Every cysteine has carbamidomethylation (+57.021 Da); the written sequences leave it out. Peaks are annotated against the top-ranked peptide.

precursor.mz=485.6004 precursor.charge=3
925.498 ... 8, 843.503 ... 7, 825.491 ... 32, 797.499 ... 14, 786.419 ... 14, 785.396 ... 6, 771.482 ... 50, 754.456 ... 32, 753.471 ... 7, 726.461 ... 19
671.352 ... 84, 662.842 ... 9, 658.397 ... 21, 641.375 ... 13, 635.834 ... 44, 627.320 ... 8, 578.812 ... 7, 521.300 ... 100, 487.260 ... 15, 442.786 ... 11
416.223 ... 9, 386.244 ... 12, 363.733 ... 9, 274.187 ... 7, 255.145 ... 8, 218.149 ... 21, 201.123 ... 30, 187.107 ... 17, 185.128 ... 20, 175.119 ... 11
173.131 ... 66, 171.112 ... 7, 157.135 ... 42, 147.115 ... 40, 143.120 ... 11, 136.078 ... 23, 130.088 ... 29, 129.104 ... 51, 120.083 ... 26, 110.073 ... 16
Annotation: y1 +R 175.12; y4 +SGP 416.22; y5 +A 487.26; y7 +WL 786.42; y9 2+ +VR 521.30; y10 2+ +D 578.81; y11 2+ +N 635.83; y12 2+ +A 671.35; b2 +LA 185.13; y2-NH3 255.15; y8-NH3 925.50; y11-NH3 2+ 627.32; y12-NH3 2+ 662.84; a2 157.14
Best hit: LANDVRWLASGPR (prob. 80%); IANDVRWLASGPR (prob. 15%)
The I/L forms fit the peaks equally well.
Precursor neutral mass: 1453.779 Da

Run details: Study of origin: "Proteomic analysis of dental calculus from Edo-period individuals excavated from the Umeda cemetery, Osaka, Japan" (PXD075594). Conditions of this sample: organism: Homo sapiens; material: dental calculus (archaeological). The digesting enzyme was trypsin. Data were collected with HCD fragmentation on Q Exactive Plus.